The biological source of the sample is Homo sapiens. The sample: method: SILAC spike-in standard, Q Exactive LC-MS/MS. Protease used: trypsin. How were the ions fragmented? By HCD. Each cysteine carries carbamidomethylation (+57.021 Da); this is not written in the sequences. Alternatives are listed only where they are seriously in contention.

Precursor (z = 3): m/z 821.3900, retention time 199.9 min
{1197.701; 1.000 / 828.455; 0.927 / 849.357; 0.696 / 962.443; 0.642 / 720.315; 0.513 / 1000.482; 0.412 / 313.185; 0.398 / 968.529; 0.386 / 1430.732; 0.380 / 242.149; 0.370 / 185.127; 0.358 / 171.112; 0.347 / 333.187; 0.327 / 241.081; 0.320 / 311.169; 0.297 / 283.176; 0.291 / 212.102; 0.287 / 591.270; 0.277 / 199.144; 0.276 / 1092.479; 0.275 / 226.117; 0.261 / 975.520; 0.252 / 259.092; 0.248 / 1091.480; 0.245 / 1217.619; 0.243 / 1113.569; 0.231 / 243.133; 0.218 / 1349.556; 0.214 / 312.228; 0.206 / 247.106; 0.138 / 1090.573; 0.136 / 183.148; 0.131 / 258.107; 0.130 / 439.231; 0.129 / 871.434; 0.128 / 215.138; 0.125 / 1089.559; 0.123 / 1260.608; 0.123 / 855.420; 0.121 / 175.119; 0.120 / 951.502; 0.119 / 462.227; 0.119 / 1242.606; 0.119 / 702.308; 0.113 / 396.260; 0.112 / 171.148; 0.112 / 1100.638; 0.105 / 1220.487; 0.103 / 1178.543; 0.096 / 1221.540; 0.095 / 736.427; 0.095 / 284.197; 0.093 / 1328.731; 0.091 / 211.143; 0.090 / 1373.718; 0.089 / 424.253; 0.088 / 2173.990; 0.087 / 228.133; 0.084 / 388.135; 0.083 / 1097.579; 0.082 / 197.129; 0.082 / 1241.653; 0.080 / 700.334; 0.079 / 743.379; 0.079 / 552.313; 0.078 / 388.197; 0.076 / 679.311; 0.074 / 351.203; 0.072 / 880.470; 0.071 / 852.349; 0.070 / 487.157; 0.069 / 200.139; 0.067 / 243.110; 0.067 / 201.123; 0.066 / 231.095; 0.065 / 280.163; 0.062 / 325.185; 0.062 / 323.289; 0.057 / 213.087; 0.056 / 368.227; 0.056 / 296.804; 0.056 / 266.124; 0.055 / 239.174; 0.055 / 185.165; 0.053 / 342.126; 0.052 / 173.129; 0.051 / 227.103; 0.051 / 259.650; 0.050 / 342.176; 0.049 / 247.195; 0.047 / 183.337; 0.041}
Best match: KMQQNIQELEEQLEEEESAR as its M+1 isotope
Confidence: likely, 70%
Alternative assignments: KMQQNIQELEEQ[Deamidated]LEEEESAR - unlikely, 20%
From protein: Myosin-9 (MYH9, P35579); Protein positions: 940-959; Neutral mass: 2461.148 Da (M+1 peak)
Explained peaks (first sequence):
175.119  y1
333.187  y3
462.227  y4
591.270  y5
720.315  y6
849.357  y7
962.443  y8
388.197  b3
743.379  b6
871.434  b7
1000.482  b8
1113.569  b9
1242.606  b10
702.308  y6-H2O
1092.479  y18-H2O^2+
243.110  b2-NH3
388.135  internal EEE